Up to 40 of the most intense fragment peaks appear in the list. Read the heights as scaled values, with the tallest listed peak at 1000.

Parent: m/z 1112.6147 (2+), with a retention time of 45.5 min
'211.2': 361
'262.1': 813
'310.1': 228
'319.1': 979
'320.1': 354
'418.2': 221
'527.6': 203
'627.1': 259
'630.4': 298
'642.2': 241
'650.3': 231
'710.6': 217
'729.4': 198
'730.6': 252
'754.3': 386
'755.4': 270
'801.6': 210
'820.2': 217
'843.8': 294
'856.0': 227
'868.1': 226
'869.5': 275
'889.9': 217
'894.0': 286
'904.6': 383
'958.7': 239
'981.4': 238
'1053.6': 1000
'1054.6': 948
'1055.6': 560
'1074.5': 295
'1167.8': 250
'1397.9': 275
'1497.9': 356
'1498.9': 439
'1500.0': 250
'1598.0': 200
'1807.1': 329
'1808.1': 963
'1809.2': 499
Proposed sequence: NFGVPLVTDDIPGVAVIIGEAK, 90%
Modifications: none
Theoretical neutral mass: 2223.2151 Da
Error: -0.1 ppm
Share of listed intensity explained: 30%
Bonds covered: 7 of 21
Neutral mass: 2223.215 Da
Identified fragments: 630.4 (y6), 729.4 (y7), 1053.6 (y11), 527.6 (y11++), 1497.9 (y15), 1807.1 (y18), 262.1 (b2), 319.1 (b3), 418.2 (b4)

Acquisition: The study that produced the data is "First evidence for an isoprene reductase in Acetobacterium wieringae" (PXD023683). Experimental condition: organism: enrichment culture (Acetobacterium wieringae and Comamonas sp.); material: cells; medium: H2/bicarbonate minimal medium; treatment: no isoprene; time: 10 days. The enzyme used for digestion was trypsin. Instrument: Orbitrap Fusion Lumos, HCD. Fragment tolerance: 0.5 m/z.